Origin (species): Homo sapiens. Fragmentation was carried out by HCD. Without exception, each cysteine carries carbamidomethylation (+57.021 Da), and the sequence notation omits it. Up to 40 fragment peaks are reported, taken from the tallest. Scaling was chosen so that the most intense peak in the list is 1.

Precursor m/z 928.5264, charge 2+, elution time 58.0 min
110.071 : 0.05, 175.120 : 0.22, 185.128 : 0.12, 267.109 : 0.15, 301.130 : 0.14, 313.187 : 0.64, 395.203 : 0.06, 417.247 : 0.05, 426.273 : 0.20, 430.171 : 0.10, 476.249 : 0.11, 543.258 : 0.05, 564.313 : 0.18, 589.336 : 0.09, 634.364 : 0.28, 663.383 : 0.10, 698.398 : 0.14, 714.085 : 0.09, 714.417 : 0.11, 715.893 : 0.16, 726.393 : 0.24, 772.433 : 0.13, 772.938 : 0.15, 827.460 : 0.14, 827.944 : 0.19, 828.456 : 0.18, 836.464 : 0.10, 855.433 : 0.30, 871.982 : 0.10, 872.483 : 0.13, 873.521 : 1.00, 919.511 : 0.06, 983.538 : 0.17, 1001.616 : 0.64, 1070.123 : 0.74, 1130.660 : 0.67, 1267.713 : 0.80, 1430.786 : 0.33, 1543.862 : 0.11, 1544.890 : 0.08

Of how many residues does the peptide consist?
Length: 15 residues.

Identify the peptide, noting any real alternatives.
LAQLYHEKPLVFLER
Assignment confidence: 99%

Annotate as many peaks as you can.
immonium H at 110.071, y1 at 175.120, b2 at 185.128, HE internal at 267.109, YH internal at 301.130, b3 at 313.187, HEK internal at 395.203, y3 at 417.247, b4 at 426.273, YHE internal at 430.171, AQLY internal at 476.249, LYHE internal at 543.258, y4 at 564.313, b5 at 589.336, y10²⁺ at 634.364, y5 at 663.383, a6 at 698.398, y11²⁺ at 715.893, b6 at 726.393, y12²⁺ at 772.433, y12²⁺ M+1 at 772.938, y13-H2O²⁺ at 827.460, y13-NH3²⁺ at 827.944, y13²⁺ at 836.464, b7 at 855.433, y14²⁺ at 871.982, y14²⁺ M+1 at 872.483, y7 at 873.521, parent-H2O²⁺ at 919.511, b8 at 983.538, y8 at 1001.616, y9 at 1130.660, y10 at 1267.713, y11 at 1430.786, y12 at 1543.862

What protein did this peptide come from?
Coiled-coil domain-containing protein 97 (CCDC97, Q96F63), residues 96 to 110.

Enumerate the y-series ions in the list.
y1, y3, y4, y5, y7, y8, y9, y10, y11, y12, y13 and y14.